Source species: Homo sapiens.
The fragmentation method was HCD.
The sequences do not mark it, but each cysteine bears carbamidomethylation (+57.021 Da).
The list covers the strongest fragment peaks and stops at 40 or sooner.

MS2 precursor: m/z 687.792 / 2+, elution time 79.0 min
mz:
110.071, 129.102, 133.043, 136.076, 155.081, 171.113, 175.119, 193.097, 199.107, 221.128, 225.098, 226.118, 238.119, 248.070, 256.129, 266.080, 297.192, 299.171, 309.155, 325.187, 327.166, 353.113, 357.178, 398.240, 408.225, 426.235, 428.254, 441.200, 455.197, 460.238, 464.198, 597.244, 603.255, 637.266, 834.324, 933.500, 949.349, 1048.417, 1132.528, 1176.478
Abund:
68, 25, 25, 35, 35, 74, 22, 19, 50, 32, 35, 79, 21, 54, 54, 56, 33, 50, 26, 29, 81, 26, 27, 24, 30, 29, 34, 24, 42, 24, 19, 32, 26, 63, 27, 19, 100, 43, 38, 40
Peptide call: TPGAVN(+0.98)ACHLSCS [0.99]
Mods: deamidation on N6
Chemical formula: C54H87N17O21S2
Share of listed intensity explained: 75%
Cleavages seen: 10 of 12
Organism: Homo sapiens
Peak identities:
* 110.071 = Imm-H
* 133.043 = Imm-C(cam)
* 155.081 = int. PG
* 171.113 = a2
* 199.107 = b2
* 226.118 = int. PGA
* 238.119 = b3-H2O
* 248.070 = y2-H2O
* 256.129 = b3
* 266.080 = y2
* 299.171 = a4
* 309.155 = b4-H2O
* 325.187 = int. PGAV
* 327.166 = b4
* 353.113 = y3
* 357.178 = int. AVN(+0.98)A
* 398.240 = a5
* 408.225 = b5-H2O
* 426.235 = b5
* 455.197 = b9^2+
* 603.255 = y5
* 637.266 = y12^2+
* 834.324 = y7
* 949.349 = y8
* 1048.417 = y9
* 1176.478 = y11